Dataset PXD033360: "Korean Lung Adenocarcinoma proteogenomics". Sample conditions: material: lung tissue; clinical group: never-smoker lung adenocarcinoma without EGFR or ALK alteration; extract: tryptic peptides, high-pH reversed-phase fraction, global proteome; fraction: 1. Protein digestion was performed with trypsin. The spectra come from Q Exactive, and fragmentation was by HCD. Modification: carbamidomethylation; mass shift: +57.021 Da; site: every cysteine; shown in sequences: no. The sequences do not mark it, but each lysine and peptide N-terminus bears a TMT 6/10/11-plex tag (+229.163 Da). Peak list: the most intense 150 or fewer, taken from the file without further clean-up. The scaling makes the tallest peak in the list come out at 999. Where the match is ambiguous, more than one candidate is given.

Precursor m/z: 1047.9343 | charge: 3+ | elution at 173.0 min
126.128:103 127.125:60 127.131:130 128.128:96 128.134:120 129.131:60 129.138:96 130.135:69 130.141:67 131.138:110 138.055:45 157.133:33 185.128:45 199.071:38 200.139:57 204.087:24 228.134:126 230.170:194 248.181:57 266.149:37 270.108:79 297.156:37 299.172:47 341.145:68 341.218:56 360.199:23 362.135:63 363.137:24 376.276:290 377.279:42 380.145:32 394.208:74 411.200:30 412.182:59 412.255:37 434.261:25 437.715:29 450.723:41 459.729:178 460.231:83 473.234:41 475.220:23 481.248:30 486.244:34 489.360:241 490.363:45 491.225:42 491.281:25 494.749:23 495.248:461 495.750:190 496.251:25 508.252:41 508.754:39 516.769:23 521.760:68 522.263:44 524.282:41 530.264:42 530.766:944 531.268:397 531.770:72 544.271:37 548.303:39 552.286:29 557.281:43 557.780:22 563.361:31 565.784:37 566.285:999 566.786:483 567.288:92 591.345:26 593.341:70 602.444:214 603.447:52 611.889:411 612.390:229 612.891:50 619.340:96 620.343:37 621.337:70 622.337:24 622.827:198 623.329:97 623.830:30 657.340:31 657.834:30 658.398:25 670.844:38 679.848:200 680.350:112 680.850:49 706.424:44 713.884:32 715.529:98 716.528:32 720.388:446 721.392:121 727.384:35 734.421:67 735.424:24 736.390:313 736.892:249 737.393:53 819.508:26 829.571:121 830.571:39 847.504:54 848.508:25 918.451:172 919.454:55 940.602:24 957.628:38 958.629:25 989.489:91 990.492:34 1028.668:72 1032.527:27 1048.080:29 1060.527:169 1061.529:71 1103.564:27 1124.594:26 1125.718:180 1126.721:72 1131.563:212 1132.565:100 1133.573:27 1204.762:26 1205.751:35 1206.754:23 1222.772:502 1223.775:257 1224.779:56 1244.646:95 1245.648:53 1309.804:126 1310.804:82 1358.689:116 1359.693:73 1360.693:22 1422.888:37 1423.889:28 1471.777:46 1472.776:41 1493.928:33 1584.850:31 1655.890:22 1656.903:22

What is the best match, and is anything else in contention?
GFGGAM(+15.99)TDAAALNILALSPPAQNLLLK (prob. 98%)

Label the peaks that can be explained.
126.128	reporter
127.125	reporter
127.131	reporter
128.128	reporter
128.134	reporter
129.131	reporter
129.138	reporter
130.135	reporter
130.141	reporter
131.138	reporter
230.170	whole tag
266.149	int(PPA)
297.156	int(PAQ)
299.172	int(ALN)
341.218	int(LNI)
376.276	y1
377.279	y1+i
394.208	int(PPAQ)
411.200	int(PAQN)
412.255	int(ALNI)
434.261	b2
489.360	y2
490.363	y2+i
491.281	b3
508.252	int(PPAQN)
524.282	int(PAQNL)
548.303	b4
563.361	y8(2+)
591.345	a5
602.444	y3
603.447	y3+i
611.889	y9(2+)
612.390	y9(2+)+i
612.891	y9(2+)+2i
619.340	b5
620.343	b5+i
621.337	int(PPAQNL)
622.337	int(PPAQNL)+i
715.529	y4
716.528	y4+i
829.571	y5
830.571	y5+i
918.451	b8-CH4SO
919.454	b8-CH4SO+i
940.602	y6-NH3
957.628	y6
958.629	y6+i
989.489	b9-CH4SO
990.492	b9-CH4SO+i
1028.668	y7
1060.527	b10-CH4SO
1061.529	b10-CH4SO+i
1125.718	y8
1126.721	y8+i
1131.563	b11-CH4SO
1132.565	b11-CH4SO+i
1133.573	b11-CH4SO+2i
1205.751	y9-NH3
1206.754	y9-NH3+i
1222.772	y9
1223.775	y9+i
1224.779	y9+2i
1244.646	b12-CH4SO
1245.648	b12-CH4SO+i
1309.804	y10
1310.804	y10+i
1358.689	b13-CH4SO
1359.693	b13-CH4SO+i
1360.693	b13-CH4SO+2i
1422.888	y11
1423.889	y11+i
1471.777	b14-CH4SO
1472.776	b14-CH4SO+i
1493.928	y12
1584.850	b15-CH4SO
1655.890	b16-CH4SO
1656.903	b16-CH4SO+i

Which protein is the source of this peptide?
Lysosomal acid glucosylceramidase (GBA1, P04062), residues 119 to 145.

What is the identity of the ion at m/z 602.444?
The peak at m/z 602.444 comes from y3, that is, the last 3 residues (LLK), charge 1+.